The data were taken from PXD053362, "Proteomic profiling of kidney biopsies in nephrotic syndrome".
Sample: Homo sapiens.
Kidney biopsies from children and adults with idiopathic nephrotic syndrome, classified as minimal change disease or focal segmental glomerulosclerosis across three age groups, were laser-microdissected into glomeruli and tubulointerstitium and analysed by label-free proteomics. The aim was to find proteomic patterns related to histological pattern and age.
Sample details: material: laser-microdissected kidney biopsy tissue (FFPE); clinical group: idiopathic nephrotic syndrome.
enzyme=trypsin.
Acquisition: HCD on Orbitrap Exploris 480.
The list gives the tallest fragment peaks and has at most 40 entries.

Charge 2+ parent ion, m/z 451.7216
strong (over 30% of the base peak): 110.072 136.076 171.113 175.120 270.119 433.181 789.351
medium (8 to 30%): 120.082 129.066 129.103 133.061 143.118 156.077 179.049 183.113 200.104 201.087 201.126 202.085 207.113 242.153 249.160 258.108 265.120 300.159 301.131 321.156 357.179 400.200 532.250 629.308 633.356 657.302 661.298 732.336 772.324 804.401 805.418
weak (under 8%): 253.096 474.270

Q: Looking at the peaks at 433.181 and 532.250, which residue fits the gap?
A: The spacing of 99.069 matches valine (V), whose residue mass is 99.068.

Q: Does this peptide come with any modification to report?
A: No modification to report.

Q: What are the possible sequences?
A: IGAEVYHN [99%]

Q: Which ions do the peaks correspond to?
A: {"y2+": 270.12, "y7+": 789.35, "imm Y": 136.08, "b2+": 171.11, "imm H": 110.07, "y3+": 433.18, "GAE internal": 258.11, "YH internal": 301.13, "y6+": 732.34, "y4+": 532.25, "a2+": 143.12, "GA internal": 129.07, "GAEV internal": 357.18, "y5+": 661.30, "y1+": 133.06, "VYH internal": 400.20, "y7-NH3+": 772.32, "b3+": 242.15, "AE internal": 201.09, "y2-NH3+": 253.10}

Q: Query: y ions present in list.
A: y1, y2, y3, y4, y5, y6 and y7.